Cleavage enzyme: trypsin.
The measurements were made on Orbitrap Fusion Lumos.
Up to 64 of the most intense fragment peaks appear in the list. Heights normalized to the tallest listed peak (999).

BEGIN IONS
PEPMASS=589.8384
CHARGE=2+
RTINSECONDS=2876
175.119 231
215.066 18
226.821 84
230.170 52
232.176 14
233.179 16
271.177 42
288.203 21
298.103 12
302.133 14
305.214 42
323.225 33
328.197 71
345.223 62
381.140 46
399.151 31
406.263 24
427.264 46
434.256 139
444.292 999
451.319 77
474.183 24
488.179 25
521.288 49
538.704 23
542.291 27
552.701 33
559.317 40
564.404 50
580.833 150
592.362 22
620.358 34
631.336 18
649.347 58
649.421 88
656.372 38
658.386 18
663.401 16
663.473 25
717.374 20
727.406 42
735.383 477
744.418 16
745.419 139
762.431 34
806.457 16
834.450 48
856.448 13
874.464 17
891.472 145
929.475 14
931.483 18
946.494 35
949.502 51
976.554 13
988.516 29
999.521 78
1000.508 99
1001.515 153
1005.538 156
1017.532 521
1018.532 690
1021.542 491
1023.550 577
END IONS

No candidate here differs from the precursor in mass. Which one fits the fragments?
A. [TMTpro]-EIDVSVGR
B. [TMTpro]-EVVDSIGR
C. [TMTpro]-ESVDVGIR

[TMTpro]-ESVDVGIR, option C. Compare the matched b and y ions: 3 for A, 5 for B and 13 for C.

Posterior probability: 99%
What each peak is: y1 175.119, y2 288.203, y3 345.223, y4 444.292, y5 559.317, y6 658.386, y7 745.419, b1 434.256, b2 521.288, b3 620.358, b4 735.383, b5 834.450, b6 891.472, y2-NH3 271.177, y3-NH3 328.197, y4-NH3 427.264, y5-NH3 542.291, y7-H2O 727.406, b4-H2O 717.374, a1 406.263, a3 592.362, a5 806.457, precursor-H2O²⁺ 580.833, internal-SVD 302.133, intact tag 305.214